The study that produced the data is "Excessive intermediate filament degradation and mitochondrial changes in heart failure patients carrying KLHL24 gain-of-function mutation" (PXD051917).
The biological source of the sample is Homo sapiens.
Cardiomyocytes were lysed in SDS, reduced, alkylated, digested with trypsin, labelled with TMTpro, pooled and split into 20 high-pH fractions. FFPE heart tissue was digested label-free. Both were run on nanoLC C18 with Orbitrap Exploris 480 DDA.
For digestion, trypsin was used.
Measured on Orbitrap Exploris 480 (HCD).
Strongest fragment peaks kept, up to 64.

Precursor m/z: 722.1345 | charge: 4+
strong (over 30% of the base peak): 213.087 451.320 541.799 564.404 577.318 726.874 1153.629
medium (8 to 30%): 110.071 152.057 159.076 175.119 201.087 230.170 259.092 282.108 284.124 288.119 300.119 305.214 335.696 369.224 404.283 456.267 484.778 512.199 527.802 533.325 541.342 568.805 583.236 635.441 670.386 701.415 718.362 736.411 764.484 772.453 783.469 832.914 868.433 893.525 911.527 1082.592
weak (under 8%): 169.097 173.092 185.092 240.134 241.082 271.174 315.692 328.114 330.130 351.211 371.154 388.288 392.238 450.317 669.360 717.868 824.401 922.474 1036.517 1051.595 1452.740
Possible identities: {"(tmtpro)-VHELQGNAPSDPDAVSAEEALK(tmtpro)": 0.99}
Modified residues: a TMTpro tag on the N-terminus and a TMTpro tag on K22; Calculated monoisotopic mass: 2884.5064 Da; Intensity explained: 84%; Bond coverage: 18 of 21; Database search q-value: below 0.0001; Protein: Elongator complex protein 1 (ELP1, O95163); Precursor neutral mass: 2884.509 Da; Residues the ladder does not order: P9-S10, P12-D13, S16-A17
Explained peaks:
ion	m/z
immonium H	110.071
SA internal	159.076
AP internal	169.097
AE-CO internal	173.092
PS internal	185.092
AE internal	201.087
DP internal	213.087
EE-H2O internal	241.082
EE internal	259.092
b2++	271.174
PSD-H2O internal	282.108
PDA internal	284.124
SAE internal	288.119
PSD internal	300.119
whole tag	305.214
DPD internal	328.114
AEE internal	330.130
b3++	335.696
APSD internal	371.154
b4++	392.238
b1+	404.283
y1+	451.320
b5++	456.267
b6++	484.778
PSDPD internal	512.199
b2+	541.342
b7++	541.799
y2+	564.404
b8-NH3++	568.805
b8++	577.318
PSDPDA internal	583.236
y3+	635.441
b10++	669.360
b3+	670.386
b11-NH3++	718.362
b11++	726.874
y4+	764.484
b4+	783.469
b13-NH3++	824.401
b13++	832.914
b14++	868.433
y5+	893.525
b5+	911.527
y7+	1051.595
b7+	1082.592
b8+	1153.629
b11+	1452.740